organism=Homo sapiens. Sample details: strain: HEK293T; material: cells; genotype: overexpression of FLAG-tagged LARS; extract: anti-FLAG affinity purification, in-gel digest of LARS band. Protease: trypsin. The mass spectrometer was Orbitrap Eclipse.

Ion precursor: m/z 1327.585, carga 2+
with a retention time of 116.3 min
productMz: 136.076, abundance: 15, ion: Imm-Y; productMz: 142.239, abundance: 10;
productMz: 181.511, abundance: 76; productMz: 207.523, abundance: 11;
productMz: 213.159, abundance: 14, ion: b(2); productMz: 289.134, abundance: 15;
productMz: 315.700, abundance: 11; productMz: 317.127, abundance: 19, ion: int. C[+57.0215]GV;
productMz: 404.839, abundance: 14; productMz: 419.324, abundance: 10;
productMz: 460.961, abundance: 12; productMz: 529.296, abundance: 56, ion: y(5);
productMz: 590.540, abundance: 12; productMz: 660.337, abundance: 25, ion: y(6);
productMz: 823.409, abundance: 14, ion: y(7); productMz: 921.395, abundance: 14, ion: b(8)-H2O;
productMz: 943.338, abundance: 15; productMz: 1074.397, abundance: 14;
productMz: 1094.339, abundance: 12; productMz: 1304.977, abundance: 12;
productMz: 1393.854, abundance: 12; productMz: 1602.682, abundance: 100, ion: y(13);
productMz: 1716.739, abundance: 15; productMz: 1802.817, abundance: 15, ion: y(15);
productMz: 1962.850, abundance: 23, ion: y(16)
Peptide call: VLYC[+57.0215]GVC[+57.0215]SLPTEYC[+57.0215]EYMPDVAK
Match probability: 90%
Chemical formula: C116H176N26O37S4 | Calculated mass: 2653.1573 Da | Bond coverage: 7 of 21 | Protein: Density-regulated protein (DENR, O43583) | Residues: 31-52 | Organism: Homo sapiens